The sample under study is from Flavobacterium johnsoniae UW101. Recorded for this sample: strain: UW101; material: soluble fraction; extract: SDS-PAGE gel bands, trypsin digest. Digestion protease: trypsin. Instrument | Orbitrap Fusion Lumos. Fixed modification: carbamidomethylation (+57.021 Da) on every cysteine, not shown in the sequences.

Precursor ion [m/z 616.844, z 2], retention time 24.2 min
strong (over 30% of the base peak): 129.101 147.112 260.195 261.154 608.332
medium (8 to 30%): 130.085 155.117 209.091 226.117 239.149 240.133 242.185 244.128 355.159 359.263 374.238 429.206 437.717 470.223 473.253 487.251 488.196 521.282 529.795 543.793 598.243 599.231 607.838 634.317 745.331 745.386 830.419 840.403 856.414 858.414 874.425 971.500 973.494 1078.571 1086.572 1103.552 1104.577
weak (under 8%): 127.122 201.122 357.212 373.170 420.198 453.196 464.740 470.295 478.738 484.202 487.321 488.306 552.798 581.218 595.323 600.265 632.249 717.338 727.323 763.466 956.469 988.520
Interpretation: (+26)-KGEEFKEVLK (0.85) / another sequence or form (0.15)
Modified residues: an acetaldehyde adduct on the N-terminus
Theoretical neutral mass: 1231.6812 Da
Explained intensity: 55%
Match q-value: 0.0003
Species: Flavobacterium johnsoniae
Residues the ladder does not order: G2-E4, F5-K6
What each peak is: a1 (127.122), y1-H2O (129.101), y1-NH3 (130.085), y1 (147.112), b1 (155.117), y2-H2O (242.185), y2 (260.195), KEV internal (357.212), y3 (359.263), b7-NH3++ (429.206), b7++ (437.717), b4-NH3 (453.196), b4 (470.223), y4-H2O (470.295), b8-NH3++ (478.738), b8++ (487.251), y4 (488.306), b9++ (543.793), b5-NH3 (600.265), p-H2O++ (607.838), p-NH3++ (608.332), b6 (745.386), y6 (763.466), b7-H2O (856.414), b7 (874.425), b8-NH3 (956.469), b8 (973.494), y9 (1078.571), b9 (1086.572)